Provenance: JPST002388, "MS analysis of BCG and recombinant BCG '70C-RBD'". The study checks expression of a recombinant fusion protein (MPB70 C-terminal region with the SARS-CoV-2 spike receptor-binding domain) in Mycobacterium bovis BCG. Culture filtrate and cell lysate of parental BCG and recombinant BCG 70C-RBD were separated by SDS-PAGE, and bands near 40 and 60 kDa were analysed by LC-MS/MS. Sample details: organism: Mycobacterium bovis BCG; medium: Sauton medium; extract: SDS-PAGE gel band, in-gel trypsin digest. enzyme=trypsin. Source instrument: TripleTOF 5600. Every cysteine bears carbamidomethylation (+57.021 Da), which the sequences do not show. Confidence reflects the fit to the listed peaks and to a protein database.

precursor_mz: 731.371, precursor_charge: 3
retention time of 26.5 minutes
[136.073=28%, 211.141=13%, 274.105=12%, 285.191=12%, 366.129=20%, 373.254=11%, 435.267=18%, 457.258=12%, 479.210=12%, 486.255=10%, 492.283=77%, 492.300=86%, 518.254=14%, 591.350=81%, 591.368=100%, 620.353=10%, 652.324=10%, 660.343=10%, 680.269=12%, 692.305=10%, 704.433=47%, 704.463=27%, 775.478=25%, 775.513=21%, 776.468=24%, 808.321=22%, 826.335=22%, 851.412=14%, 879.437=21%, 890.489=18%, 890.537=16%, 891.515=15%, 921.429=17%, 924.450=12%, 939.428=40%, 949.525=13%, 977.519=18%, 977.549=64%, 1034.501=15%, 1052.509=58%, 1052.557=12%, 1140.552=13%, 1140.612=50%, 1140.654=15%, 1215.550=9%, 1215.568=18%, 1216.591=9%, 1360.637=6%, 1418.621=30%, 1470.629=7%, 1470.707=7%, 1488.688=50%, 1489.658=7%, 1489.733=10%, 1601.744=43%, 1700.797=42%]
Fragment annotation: 435.267 y3+, 492.300 y4+, 591.368 y5+, 704.433 y6+, 775.478 y7+, 977.549 y9+, 1140.612 y10+, 826.335 b8+, 939.428 b9+, 1052.509 b10+, 1215.568 b11+, 1488.688 b14+, 1601.744 b15+, 1700.797 b16+, 680.269 b7-H2O+, 808.321 b8-H2O+, 921.429 b9-H2O+, 1034.501 b10-H2O+, 1470.629 b14-H2O+, 274.105 int(SDA), 366.129 int(YSD), 479.210 int(LYSD), 136.073 imm. Y
Call: GATYGM[+15.9949]TQLLYSDAIVGFLR
Confidence: good, 90%
Mods: oxidation on M6 | Chemical formula: C99H154N24O30S | Calculated mass: 2191.0983 Da | Measured neutral mass: 2191.091 Da | Residues whose order the peaks leave open: G1-Q8, S12-D13, F18-R20